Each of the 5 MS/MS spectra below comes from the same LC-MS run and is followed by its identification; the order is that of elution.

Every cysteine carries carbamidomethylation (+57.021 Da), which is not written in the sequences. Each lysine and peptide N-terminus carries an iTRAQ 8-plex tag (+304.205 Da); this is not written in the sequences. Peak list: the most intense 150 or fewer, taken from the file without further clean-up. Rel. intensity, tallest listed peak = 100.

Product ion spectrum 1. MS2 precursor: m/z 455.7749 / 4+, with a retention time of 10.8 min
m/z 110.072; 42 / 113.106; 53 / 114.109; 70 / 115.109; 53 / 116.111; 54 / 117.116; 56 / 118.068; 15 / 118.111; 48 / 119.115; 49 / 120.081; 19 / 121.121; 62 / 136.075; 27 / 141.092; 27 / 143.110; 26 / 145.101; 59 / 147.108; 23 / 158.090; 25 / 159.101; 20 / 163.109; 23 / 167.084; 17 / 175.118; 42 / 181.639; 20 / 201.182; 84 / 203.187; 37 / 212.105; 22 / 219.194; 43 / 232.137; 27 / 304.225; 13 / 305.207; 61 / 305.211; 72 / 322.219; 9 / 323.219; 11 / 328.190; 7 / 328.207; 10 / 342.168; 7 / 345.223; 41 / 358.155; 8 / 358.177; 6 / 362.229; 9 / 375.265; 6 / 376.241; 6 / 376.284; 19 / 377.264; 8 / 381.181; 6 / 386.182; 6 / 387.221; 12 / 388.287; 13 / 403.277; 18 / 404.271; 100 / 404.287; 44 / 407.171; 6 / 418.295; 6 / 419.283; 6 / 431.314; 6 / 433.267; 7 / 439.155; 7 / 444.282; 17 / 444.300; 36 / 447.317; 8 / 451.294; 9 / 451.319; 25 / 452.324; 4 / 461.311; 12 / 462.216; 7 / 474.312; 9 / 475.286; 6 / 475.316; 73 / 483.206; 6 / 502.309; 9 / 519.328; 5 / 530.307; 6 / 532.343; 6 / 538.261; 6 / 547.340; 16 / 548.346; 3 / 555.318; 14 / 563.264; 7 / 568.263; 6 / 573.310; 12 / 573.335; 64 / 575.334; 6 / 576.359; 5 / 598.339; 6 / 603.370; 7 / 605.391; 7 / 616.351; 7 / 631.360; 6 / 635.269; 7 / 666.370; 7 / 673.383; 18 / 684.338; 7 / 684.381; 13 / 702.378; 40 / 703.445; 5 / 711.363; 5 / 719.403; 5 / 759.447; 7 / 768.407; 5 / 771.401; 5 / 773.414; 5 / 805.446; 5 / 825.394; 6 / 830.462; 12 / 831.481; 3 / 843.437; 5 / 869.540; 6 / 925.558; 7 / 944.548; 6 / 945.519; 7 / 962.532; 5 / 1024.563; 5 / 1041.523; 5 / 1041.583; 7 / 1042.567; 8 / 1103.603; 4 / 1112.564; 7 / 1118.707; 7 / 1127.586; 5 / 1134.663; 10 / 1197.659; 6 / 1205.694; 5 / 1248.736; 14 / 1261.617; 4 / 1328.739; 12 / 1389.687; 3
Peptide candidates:
#1 VAPNKEEVLGR | very strong
Monoisotopic mass: 1819.0777 Da; Explained intensity: 46%; Backbone bonds with an ion: 10 of 10; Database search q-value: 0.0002
Assigned peaks: 475.316 b2, 305.211 tag ion, 114.109 tag reporter, 573.335 y5, 121.121 tag reporter, 117.116 tag reporter, 116.111 tag reporter, 113.106 tag reporter, 115.109 tag reporter, 119.115 tag reporter, 118.111 tag reporter, 404.287 b1, 175.118 y1, 345.223 y3, 702.378 y6, 444.300 y4, 232.137 y2, 158.090 y1-NH3, 376.284 a1, 673.383 y9++, 555.318 y5-H2O, 1248.736 y8, 684.381 y6-H2O, 1328.739 y9-NH3, 1134.663 y7, 358.155 EEV internal, 447.317 a2, 616.351 y8-NH3++, 1118.707 b5, 328.190 y3-NH3

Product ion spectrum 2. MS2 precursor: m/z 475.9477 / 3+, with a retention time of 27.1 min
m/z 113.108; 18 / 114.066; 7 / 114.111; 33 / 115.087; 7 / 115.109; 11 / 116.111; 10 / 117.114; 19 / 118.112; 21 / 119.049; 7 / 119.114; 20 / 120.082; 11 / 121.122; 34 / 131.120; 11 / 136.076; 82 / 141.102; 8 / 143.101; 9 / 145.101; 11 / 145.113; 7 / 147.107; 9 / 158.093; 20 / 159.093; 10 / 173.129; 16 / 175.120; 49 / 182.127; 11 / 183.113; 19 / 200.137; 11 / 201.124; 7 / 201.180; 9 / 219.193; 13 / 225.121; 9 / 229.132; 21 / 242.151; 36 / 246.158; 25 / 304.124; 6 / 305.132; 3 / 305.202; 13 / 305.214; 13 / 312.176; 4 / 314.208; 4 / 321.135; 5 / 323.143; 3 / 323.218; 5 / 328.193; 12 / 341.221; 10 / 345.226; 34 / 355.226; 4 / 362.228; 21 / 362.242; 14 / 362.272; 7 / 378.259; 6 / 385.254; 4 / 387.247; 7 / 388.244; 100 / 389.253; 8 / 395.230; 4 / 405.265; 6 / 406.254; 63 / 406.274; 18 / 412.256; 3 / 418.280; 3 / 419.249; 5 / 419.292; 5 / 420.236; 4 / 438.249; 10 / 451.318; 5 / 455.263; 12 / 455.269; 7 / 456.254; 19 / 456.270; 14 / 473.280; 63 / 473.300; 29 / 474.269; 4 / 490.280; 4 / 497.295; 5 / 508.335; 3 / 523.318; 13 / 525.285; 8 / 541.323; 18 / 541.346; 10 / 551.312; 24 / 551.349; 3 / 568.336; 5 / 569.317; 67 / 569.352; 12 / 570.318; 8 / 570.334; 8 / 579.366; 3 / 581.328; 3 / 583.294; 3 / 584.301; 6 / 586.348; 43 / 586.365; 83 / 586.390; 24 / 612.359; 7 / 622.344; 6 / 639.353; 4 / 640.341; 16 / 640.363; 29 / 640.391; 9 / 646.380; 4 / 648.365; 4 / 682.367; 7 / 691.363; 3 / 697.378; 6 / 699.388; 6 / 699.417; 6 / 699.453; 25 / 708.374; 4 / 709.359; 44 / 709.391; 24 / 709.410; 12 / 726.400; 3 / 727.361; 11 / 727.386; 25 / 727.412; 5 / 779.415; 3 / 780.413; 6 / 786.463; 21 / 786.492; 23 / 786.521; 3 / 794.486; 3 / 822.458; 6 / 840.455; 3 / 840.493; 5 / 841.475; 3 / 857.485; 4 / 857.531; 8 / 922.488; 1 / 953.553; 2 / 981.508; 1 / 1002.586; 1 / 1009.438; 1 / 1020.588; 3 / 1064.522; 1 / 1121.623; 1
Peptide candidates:
#1 TYASILQVAR | very strong
Monoisotopic mass: 1424.8294 Da; Explained intensity: 57%; Backbone bonds with an ion: 9 of 9; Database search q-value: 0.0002
Assigned peaks: 586.365 y5, 136.076 Y immonium, 569.317 b2, 473.280 y4, 406.254 b1, 175.120 y1, 242.151 LQ internal, 345.226 y3, 121.122 tag reporter, 114.111 tag reporter, 640.363 b3, 699.453 y6, 727.386 b4, 246.158 y2, 709.391 b4-H2O, 551.312 b2-H2O, 786.492 y7, 118.112 tag reporter, 229.132 y2-NH3, 158.093 y1-NH3, 119.114 tag reporter, 117.114 tag reporter, 183.113 SI-H2O internal, 456.254 y4-NH3, 113.108 tag reporter, 541.323 a2, 173.129 SI-CO internal, 305.214 tag ion, 569.352 y5-NH3, 328.193 y3-NH3, 115.109 tag reporter, 116.111 tag reporter, 341.221 LQV internal, 857.531 y8, 570.318 b2 isotope, 201.124 SI internal, 612.359 a3, 455.269 y4-H2O, 822.458 b5-H2O, 378.259 a1, 622.344 b3-H2O, 840.493 b5, 314.208 SIL internal, 1020.588 y9, 412.256 LQVA internal, 953.553 b6, 1002.586 y9-H2O

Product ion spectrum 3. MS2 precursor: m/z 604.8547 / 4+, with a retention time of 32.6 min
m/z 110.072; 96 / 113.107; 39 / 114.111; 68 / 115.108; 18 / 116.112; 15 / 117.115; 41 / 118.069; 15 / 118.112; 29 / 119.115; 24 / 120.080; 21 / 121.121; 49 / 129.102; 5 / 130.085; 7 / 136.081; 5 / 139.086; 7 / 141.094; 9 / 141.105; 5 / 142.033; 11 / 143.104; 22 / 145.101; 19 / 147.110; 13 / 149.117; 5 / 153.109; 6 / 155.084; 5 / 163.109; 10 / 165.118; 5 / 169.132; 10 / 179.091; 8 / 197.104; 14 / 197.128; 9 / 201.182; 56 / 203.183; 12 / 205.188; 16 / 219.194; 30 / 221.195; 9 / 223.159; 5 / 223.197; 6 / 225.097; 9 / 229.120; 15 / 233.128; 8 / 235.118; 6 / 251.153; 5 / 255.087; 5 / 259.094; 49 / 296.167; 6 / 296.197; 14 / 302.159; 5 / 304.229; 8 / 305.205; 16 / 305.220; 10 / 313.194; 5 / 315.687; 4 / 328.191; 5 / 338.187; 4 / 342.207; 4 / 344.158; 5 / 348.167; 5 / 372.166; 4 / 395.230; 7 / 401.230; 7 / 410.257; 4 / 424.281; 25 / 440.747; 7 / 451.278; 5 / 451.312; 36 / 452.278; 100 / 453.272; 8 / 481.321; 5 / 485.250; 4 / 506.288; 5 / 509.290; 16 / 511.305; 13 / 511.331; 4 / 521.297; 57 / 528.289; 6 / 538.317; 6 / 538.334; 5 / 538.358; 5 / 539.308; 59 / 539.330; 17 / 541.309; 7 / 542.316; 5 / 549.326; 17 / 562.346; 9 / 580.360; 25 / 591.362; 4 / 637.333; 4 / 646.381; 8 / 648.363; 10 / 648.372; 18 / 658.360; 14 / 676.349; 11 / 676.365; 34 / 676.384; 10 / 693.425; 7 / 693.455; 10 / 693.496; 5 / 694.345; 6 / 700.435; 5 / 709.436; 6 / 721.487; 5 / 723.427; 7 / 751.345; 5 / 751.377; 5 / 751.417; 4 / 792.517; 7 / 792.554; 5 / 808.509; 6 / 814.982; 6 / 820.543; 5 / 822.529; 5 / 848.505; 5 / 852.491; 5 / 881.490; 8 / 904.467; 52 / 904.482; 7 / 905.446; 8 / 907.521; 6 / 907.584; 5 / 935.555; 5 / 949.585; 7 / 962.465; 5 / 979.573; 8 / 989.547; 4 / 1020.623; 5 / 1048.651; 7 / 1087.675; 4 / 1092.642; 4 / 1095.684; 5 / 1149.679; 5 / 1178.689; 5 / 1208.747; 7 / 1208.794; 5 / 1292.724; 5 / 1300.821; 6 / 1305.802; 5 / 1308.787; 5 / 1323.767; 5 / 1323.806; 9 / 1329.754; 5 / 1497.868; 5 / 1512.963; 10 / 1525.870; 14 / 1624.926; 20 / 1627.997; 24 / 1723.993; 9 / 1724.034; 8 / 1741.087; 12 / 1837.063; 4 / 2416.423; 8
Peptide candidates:
#1 FSHLDLVGRPVVVLEK | very strong
Monoisotopic mass: 2415.4463 Da; Explained intensity: 54%; Backbone bonds with an ion: 13 of 15; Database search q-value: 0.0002
Assigned peaks: 452.278 b1, 110.072 H immonium, 114.111 tag reporter, 539.308 b2, 521.297 b2-H2O, 121.121 tag reporter, 117.115 tag reporter, 113.107 tag reporter, 451.312 y1, 676.365 b3, 118.112 tag reporter, 424.281 a1, 580.360 y2, 119.115 tag reporter, 1627.997 y12, 1624.926 b12, 115.108 tag reporter, 648.372 a3, 509.290 b6++, 116.112 tag reporter, 229.120 LD internal, 658.360 b3-H2O, 197.104 SH-CO internal, 1525.870 b11, 296.197 PVV internal, 511.305 a2, 1741.087 y13, 693.455 y3, 169.132 PV-CO internal, 1512.963 y11, 197.128 PV internal, 225.097 SH internal, 562.346 y2-H2O, 1724.034 b13, 2416.423 precursor, 792.517 y4, 904.482 b5, 395.230 b4++, 1300.821 y9, 1329.754 b9, 700.435 y10++, 328.191 DLV internal, 251.153 HL internal, 1497.868 a11, 223.159 HL-CO internal, 313.194 VGR internal, 1837.063 b14, 1087.675 y7
Another precursor seems to contribute: SGGMGGPGGPGFPLAFGQSK (4+), giving 506.288 b3, 637.333 b4, 694.345 b5, 723.427 y4, 751.377 b6, 905.446 b8, 962.465 b9

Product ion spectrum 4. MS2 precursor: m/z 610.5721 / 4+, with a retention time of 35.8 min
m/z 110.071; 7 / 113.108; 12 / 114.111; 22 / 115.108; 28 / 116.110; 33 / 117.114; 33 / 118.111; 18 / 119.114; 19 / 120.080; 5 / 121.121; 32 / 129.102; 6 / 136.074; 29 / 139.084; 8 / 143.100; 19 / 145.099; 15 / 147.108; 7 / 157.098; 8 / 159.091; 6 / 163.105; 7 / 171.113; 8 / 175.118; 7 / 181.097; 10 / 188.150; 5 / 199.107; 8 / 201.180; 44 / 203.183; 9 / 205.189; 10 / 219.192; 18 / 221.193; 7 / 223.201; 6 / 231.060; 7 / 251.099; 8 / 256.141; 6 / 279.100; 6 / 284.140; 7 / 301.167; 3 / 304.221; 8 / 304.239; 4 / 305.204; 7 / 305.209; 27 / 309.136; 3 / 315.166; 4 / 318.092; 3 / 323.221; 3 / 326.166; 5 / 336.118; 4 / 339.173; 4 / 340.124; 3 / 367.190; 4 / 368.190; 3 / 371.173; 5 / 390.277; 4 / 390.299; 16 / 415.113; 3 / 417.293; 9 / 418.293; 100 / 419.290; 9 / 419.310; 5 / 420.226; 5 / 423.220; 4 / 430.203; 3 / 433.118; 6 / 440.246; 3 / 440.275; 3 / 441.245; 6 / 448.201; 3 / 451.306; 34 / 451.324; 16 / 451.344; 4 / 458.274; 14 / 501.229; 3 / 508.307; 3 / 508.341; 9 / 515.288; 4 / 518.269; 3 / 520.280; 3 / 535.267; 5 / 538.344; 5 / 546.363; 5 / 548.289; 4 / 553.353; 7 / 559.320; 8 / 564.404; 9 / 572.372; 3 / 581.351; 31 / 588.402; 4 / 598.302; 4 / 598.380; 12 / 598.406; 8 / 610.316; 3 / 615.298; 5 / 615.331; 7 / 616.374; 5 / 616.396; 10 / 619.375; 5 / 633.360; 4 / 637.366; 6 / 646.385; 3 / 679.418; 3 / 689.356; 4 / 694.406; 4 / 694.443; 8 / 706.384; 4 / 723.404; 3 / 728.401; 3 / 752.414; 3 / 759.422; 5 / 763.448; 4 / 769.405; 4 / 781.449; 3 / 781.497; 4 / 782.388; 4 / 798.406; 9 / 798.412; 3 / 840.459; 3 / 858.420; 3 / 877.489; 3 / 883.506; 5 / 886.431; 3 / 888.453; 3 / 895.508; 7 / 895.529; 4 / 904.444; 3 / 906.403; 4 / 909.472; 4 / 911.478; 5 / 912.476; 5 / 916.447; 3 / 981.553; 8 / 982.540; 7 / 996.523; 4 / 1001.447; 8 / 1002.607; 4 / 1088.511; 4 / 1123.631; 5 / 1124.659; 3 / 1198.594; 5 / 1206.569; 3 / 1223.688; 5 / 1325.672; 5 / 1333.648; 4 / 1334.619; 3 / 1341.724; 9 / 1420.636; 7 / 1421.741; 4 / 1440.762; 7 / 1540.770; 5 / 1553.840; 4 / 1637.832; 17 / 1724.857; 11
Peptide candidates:
#1 LPTVSPWRPWYDEGK | very strong
Monoisotopic mass: 2438.3208 Da; Explained intensity: 40%; Backbone bonds with an ion: 10 of 14; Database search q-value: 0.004; Species: Arachis hypogaea
Assigned peaks: 418.293 b1, 116.110 tag reporter, 117.114 tag reporter, 121.121 tag reporter, 136.074 Y immonium, 115.108 tag reporter, 305.209 tag ion, 114.111 tag reporter, 119.114 tag reporter, 118.111 tag reporter, 1637.832 y10, 451.324 y1, 390.299 a1, 113.108 tag reporter, 598.380 b3-H2O, 1724.857 y11, 616.396 b3, 419.290 b1 isotope, 508.341 y2, 637.366 y3, 159.091 W immonium, 371.173 SPW internal, 1198.594 y7, 1540.770 y9, 619.375 y3-H2O, 1223.688 b8-H2O, 588.402 a3, 752.414 y4, 886.431 PWRPWY internal

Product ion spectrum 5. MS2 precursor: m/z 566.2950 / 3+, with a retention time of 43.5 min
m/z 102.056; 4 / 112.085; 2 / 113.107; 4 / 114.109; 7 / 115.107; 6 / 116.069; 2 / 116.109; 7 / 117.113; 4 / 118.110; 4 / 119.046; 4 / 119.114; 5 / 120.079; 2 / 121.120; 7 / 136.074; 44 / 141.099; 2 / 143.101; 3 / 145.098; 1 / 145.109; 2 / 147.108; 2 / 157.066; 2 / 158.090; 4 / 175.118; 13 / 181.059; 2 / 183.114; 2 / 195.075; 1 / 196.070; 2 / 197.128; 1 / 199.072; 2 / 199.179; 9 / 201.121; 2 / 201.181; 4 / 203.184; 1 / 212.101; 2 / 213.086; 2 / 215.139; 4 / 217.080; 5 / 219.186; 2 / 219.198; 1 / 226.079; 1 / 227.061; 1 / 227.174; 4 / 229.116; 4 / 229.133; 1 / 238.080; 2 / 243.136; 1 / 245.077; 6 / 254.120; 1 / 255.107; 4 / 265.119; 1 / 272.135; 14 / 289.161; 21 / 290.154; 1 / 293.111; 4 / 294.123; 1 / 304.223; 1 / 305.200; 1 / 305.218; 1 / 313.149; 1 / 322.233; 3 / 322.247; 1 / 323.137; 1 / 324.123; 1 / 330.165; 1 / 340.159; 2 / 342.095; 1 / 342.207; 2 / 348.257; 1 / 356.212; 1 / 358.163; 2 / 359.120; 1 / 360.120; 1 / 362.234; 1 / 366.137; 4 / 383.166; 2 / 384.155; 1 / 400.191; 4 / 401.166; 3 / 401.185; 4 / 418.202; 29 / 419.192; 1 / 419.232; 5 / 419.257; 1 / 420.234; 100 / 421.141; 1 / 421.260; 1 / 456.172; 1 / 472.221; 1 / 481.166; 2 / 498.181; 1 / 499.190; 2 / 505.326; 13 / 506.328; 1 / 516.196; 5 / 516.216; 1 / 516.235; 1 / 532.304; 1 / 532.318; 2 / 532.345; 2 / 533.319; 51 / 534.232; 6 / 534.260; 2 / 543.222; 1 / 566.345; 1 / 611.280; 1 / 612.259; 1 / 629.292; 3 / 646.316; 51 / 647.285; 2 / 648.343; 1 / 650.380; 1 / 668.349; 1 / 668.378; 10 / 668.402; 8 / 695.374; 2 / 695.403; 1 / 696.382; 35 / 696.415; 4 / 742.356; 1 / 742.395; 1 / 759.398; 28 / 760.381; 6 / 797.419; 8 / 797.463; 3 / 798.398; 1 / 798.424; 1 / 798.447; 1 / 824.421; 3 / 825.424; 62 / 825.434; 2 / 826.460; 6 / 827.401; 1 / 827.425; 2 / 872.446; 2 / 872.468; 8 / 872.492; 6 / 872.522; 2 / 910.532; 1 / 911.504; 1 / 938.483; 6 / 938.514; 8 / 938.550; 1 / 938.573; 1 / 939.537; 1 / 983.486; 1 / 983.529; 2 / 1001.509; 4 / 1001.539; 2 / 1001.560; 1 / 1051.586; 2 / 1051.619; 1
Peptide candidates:
#1 DLYEILLDENR | very strong
Monoisotopic mass: 1695.8986 Da; Explained intensity: 76%; Backbone bonds with an ion: 9 of 10; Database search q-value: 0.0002
Assigned peaks: 420.234 b1, 825.424 b4, 533.319 b2, 646.316 y5, 136.074 Y immonium, 696.382 b3, 418.202 y3, 759.398 y6, 289.161 y2, 272.135 y2-NH3, 505.326 a2, 175.118 y1, 199.179 IL-CO internal, 938.514 b5, 668.402 a3, 797.419 a4, 114.109 tag reporter, 116.109 tag reporter, 121.120 tag reporter, 115.107 tag reporter, 245.077 DE internal, 872.492 y7, 217.080 DE-CO internal, 119.114 tag reporter, 516.196 y4-NH3, 102.056 E immonium, 158.090 y1-NH3, 293.111 YE internal, 215.139 EI-CO internal, 117.113 tag reporter, 229.116 LD internal, 118.110 tag reporter, 113.107 tag reporter, 227.174 IL internal, 400.191 y3-H2O, 401.185 y3-NH3, 629.292 y5-NH3, 983.529 y8-H2O, 112.085 R-NH3 immonium, 358.163 LDE internal, 1051.586 b6, 201.121 LD-CO internal, 1001.539 y8, 243.136 EI internal, 265.119 YE-CO internal, 227.061 DE-H2O internal, 359.120 DEN internal, 742.356 y6-NH3, 506.328 a2 isotope, 356.212 EIL internal, 798.424 a4 isotope

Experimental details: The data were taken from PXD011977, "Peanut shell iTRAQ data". The sample is from Arachis hypogaea. Proteolysis was carried out with trypsin. MS instrument: TripleTOF 5600.